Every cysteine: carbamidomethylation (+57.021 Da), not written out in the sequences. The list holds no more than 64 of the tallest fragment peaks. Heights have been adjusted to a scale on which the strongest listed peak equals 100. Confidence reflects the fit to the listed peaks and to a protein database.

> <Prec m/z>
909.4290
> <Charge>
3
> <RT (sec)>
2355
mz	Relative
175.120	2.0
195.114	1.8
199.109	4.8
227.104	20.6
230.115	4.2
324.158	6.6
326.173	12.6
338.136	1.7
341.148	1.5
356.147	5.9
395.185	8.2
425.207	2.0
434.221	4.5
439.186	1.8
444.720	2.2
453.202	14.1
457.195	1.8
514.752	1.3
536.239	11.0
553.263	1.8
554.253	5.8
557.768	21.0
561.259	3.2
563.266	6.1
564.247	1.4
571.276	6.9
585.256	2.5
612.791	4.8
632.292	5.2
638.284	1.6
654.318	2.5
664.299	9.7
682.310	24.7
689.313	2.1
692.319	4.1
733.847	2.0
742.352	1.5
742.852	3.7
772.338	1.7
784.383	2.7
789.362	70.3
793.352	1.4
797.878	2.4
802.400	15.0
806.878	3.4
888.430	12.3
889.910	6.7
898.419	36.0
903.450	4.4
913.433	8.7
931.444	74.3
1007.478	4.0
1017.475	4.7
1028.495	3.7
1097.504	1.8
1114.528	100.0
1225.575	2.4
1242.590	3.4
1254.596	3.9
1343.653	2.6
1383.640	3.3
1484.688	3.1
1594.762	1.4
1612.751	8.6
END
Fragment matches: 175.120 -> y1 +R, 434.221 -> y3 +MQ, 563.266 -> y4 +E, 789.362 -> y6 +PE, 395.185 -> y6^2+, 888.430 -> y7 +V, 444.720 -> y7^2+, 1017.475 -> y8 +E, 1114.528 -> y9 +P, 557.768 -> y9^2+, 1242.590 -> y10 +Q, 898.419 -> y15^2+, 561.259 -> b5, 632.292 -> b6 +A, 689.313 -> b7 +G, 802.400 -> b8 +L, 931.444 -> b9 +E, 1028.495 -> b10 +P, 514.752 -> b10^2+, 1254.596 -> b12 +PE, 1383.640 -> b13 +E, 692.319 -> b13^2+, 1484.688 -> b14 +T, 742.852 -> b14^2+, 1612.751 -> b15 +Q, 806.878 -> b15^2+, 772.338 -> y6-NH3, 1097.504 -> y9-NH3, 612.791 -> y10-H2O^2+, 889.910 -> y15-NH3^2+, 199.109 -> b2-NH3, 784.383 -> b8-H2O, 913.433 -> b9-H2O, 733.847 -> b14-H2O^2+, 797.878 -> b15-H2O^2+, 903.450 -> a9, 195.114 -> int PP, 227.104 -> int EP, 230.115 -> int TQ, 324.158 -> int EPP, 326.173 -> int PEV, 338.136 -> int PEE-H2O, 356.147 -> int PEE, 453.202 -> int EPPE, 457.195 -> int PEET, 554.253 -> int PPEET, 585.256 -> int PEETQ, 682.310 -> int PPEETQ
Sequence: KSSEEAGLEPPEETQPEVPEEMQR - 99%
Modifications: none
Calculated mass: 2725.2389 Da
Precursor error: +9.6 ppm
Share of listed intensity explained: 91%
From protein: Sterile alpha motif domain-containing protein 15 (SAMD15, Q9P1V8)
Protein positions: 271-294
Species: Homo sapiens
Neutral mass: 2725.265 Da
Residues the ladder does not order: K1-E5, P11-E12, P19-E20, M22-Q23

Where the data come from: Sample source (organism): Homo sapiens. Protein cleavage by trypsin. For these spectra the fragmentation method was HCD.